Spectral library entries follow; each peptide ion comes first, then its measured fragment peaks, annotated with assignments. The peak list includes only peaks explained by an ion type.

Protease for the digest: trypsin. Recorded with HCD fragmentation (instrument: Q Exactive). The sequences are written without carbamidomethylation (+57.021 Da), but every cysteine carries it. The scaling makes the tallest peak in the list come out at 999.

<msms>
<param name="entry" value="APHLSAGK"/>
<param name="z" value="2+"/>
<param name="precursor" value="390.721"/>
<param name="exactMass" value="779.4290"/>
<mz_array>70.066 84.081 86.097 110.071 129.102 130.086 141.102 147.112 169.096 186.123 204.134 223.154 235.118 251.149 275.170 288.144 297.669 306.675 338.181 346.197 355.202 362.201 381.716 475.285 612.343</mz_array>
<intensity_array>380 212 264 223 198 114 172 154 129 33 83 69 81 119 35 63 30 999 32 23 519 168 60 187 176</intensity_array>
<annotation>"immonium P" "immonium K-NH3" "immonium L/I" "immonium H" "y1-H2O" "y1-NH3" "a2" "y1" "b2" "y2-H2O" "y2" "internal HL-CO" "internal PH" "internal HL" "y3" "b3-H2O" "y6-H2O 2+" "y6 2+" "internal HLS" "y7-H2O 2+" "y7 2+" "y4" "parent-H2O 2+" "y5" "y6"</annotation>
</msms>
Confidence: confident, 99%